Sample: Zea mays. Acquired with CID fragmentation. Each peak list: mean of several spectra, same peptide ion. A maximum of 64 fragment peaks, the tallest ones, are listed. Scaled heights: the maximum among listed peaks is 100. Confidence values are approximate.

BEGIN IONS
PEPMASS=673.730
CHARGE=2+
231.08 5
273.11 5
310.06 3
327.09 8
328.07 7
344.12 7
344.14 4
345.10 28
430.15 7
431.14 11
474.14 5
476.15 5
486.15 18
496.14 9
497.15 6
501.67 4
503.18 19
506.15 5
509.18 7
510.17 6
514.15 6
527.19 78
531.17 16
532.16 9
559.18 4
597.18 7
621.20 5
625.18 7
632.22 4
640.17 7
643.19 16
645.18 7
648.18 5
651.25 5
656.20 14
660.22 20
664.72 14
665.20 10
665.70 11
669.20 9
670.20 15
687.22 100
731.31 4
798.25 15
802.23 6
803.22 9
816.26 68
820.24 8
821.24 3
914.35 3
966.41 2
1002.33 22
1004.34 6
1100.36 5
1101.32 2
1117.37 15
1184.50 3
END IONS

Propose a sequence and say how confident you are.
DNDWEC(cam)PNC(cam)H
Reliability: 0.99
Alternative assignments: none

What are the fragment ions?
b3-H2O 327.09
b3-NH3 328.07
y5++ 344.12
b3 345.10
y3 430.15
internal-DWE 431.14
internal-WEC(cam) 476.15
y7++ 501.67
a4 503.18
y4-H2O 509.18
y4-NH3 510.17
b4-NH3 514.15
y4 527.19
b4 531.17
internal-C(cam)PNC(cam) 532.16
y8++ 559.18
a5 632.22
b5-NH3 643.19
b5 660.22
precursor-H2O++ 664.72
precursor-NH3++ 665.20
precursor-NH3++ isotope 665.70
y5-NH3 670.20
y5 687.22
y6-H2O 798.25
b6-H2O 802.23
b6-NH3 803.22
y6 816.26
b6 820.24
b6 isotope 821.24
y7 1002.33
y8-NH3 1100.36
y8 1117.37

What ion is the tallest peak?
The peak at m/z 687.22 comes from y5, that is, the last 5 residues (CPNCH), charge 1+.

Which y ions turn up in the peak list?
y3, y4, y5, y6, y7 and y8.

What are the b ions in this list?
b3, b4, b5 and b6.